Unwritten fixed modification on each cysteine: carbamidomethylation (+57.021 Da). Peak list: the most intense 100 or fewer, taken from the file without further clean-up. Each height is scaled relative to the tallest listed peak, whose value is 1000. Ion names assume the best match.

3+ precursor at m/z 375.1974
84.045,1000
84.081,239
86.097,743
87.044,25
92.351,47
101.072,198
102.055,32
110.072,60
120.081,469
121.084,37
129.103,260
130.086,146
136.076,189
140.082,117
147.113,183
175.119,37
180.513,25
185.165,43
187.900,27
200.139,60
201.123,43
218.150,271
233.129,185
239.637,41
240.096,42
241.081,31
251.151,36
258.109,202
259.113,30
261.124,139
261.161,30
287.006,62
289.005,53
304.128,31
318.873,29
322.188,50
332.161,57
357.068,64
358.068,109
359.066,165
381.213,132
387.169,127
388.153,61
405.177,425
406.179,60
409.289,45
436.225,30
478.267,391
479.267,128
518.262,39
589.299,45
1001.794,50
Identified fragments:
ion	m/z
y1	147.113
y2	218.150
y3	381.213
y4	478.267
y4^2+	239.637
b2	258.109
b3	405.177
b4	518.262
y1-18	129.103
y1-17	130.086
y2-18	200.139
y2-17	201.123
y5-17	589.299
b2-18	240.096
b2-17	241.081
b3-18	387.169
b3-17	388.153
a1	101.072
int. PY-28	233.129
int. PY	261.124
int. FL	261.161
int. PYA	332.161
imm. E-18	84.045
imm. K-17	84.081
imm. L/I	86.097
imm. E	102.055
imm. F	120.081
imm. Y	136.076
imm. F 13C	121.084
b2 13C	259.113
b3 13C	406.179
y4 13C	479.267
Possible sequences:
1. QEFLQPYAK | secure, 99%
Mods: none | Molecular formula: C53H78N12O15 | Precursor error: -0.5 ppm | Intensity explained: 84% | Bonds covered: 7 of 8 | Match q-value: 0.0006 | Protein match: Glucose-6-phosphate 1-dehydrogenase (zwf, Q9ZKB2)

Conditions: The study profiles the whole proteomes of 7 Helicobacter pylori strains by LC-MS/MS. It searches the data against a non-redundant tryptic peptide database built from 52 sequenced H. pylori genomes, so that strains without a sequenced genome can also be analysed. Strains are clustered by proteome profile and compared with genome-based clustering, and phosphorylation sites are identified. The sample: organism: Helicobacter pylori. The proteins underwent trypsin digestion.